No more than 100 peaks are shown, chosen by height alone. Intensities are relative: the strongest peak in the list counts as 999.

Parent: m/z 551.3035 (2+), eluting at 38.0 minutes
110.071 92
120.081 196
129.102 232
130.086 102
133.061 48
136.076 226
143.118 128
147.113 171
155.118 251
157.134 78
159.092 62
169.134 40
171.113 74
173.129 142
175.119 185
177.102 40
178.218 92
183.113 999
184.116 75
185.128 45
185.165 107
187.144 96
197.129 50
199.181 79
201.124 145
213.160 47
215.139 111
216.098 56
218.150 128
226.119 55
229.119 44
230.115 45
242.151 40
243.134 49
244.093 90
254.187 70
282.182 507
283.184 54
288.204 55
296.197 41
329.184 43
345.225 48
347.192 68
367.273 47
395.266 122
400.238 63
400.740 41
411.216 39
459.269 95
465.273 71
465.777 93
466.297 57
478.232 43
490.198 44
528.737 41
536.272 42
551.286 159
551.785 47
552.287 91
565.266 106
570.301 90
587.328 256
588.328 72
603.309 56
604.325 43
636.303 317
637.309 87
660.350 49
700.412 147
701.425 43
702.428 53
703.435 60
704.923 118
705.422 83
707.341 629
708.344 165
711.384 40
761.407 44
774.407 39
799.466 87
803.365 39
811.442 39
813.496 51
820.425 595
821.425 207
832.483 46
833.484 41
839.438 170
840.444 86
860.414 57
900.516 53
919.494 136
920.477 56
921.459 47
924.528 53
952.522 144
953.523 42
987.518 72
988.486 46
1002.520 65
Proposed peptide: [Delta:H(2)C(2)]-VGVLAASMEAK (0.85)
Monoisotopic mass: 1100.5900 Da; Bonds covered: 9 of 10; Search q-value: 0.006; Protein: LIM domain and actin-binding protein 1 (LIMA1, Q9UHB6); Species: Homo sapiens
Matched peaks: 183.11 = b2, 707.34 = y7, 820.43 = y8, 282.18 = b3, 636.30 = y6, 155.12 = a2, 129.10 = y1-H2O, 821.43 = y8 isotope, 147.11 = y1, 708.34 = y7 isotope, 201.12 = y2-NH3, 919.49 = y9, 218.15 = y2, 395.27 = b4, 185.17 = int(VL-CO), 565.27 = y5, 130.09 = y1-NH3, 637.31 = y6 isotope, 157.13 = int(LA-CO), 184.12 = b2 isotope, 254.19 = a3, 347.19 = y3, 283.18 = b3 isotope, 367.27 = a4, 213.16 = int(VL), 185.13 = int(LA), 230.12 = int(AAS), 478.23 = y4, 329.18 = y3-H2O

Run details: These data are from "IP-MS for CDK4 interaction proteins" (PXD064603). The material is from Homo sapiens. The sample: strain: HEK-293T; material: cells; genotype: Flag-CDK4 overexpression; treatment: anti-Flag immunoprecipitation; time: 48 h after transfection; extract: Flag M2-agarose pull-down, SDS-PAGE. Enzyme used for proteolysis: trypsin. Acquired on Orbitrap Fusion Lumos with HCD.